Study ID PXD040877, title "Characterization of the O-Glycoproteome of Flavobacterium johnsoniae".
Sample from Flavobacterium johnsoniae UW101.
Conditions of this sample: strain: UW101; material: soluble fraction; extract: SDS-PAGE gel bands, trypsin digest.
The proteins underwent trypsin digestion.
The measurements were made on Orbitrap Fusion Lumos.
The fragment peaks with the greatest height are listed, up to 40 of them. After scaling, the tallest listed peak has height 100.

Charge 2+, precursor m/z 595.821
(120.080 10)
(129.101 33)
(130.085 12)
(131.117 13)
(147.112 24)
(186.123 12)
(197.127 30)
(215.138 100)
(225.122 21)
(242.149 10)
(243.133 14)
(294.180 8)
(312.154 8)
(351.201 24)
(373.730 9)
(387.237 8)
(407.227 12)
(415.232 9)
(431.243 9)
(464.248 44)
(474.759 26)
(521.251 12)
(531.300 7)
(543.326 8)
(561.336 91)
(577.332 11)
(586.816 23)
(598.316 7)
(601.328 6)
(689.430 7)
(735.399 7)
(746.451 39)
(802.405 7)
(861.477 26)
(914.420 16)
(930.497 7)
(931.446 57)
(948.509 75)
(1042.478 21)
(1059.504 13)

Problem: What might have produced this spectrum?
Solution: ELSN[+0.9840]GKPIGFK
Assignment confidence: 0.99
Competing matches: none close

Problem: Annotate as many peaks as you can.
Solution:
ion	m/z
imm F	120.08
y1-18	129.10
y1-17	130.09
y1	147.11
internal-GK	186.12
a2	215.14
b2-18	225.12
b2	243.13
y2	294.18
b3-18	312.15
y3	351.20
y7^2+	373.73
internal-PIGF	415.23
y8^2+	431.24
y9^2+	474.76
y10^2+	531.30
y5	561.34
p-18^2+	586.82
y6	689.43
y7	746.45
y8	861.48
y9-18	930.50
y9	948.51

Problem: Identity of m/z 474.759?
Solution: The peak at m/z 474.759 is the ion y9^2+, which here means the last 9 residues (SNGKPIGFK), charge 2+.

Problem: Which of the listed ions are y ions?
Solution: y1, y2, y3, y5, y6, y7, y8, y9 and y10.

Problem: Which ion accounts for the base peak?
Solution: You are looking at a2 at m/z 215.138, which corresponds to the first 2 residues (EL), charge 1+, minus CO.

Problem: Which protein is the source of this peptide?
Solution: Ferredoxin-dependent glutamate synthase (Fjoh_2409, A5FH79), residues 296 to 306.